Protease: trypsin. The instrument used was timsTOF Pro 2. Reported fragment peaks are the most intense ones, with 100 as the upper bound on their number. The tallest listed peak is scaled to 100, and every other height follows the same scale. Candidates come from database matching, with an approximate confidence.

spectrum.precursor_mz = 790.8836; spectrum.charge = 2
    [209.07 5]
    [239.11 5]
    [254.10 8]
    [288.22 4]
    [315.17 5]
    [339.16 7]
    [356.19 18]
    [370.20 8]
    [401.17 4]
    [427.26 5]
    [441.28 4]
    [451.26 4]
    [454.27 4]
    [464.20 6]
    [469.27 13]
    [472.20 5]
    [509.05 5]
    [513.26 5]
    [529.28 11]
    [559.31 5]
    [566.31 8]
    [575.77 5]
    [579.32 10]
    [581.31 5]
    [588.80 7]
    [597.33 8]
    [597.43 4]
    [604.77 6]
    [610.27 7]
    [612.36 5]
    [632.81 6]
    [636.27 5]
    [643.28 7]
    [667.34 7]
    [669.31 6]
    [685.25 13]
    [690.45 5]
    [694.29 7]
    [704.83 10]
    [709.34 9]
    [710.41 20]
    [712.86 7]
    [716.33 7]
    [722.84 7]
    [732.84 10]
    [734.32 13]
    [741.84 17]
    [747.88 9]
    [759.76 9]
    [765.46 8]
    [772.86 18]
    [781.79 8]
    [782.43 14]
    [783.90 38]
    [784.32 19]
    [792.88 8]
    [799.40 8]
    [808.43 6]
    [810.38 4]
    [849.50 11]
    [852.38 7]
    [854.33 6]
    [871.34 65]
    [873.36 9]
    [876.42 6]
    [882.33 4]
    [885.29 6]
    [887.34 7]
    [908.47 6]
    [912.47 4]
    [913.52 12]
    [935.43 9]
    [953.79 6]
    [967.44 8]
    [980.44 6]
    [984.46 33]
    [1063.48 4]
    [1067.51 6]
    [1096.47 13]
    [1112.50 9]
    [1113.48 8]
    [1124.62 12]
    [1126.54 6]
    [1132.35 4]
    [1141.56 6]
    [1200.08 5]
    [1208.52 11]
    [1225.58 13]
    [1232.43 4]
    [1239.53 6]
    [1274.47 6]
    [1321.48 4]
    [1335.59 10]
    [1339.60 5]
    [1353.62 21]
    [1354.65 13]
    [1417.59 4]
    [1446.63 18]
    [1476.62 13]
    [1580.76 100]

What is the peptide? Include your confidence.
VQQLQISVDQHGDN
Chance of being right: 0.99
Other possibilities: none

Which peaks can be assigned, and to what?
y6 (685.25); y7 (784.32); y8 (871.34); y9 (984.46); y10 (1112.50); y11 (1225.58); y12 (1353.62); b3 (356.19); b4 (469.27); b5 (597.33); b6 (710.41); b12++ (667.34); y8-NH3 (854.33); y11-NH3 (1208.52); y11-NH3++ (604.77); y13-NH3++ (732.84); b3-NH3 (339.16); b4-H2O (451.26); b5-H2O (579.32); b13-NH3++ (716.33); a4 (441.28); p (1580.76)

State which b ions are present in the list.
b3, b4, b5, b6 and b12.

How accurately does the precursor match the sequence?
Computed m/z 790.8868, giving -4.0 ppm error.

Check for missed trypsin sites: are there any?
No.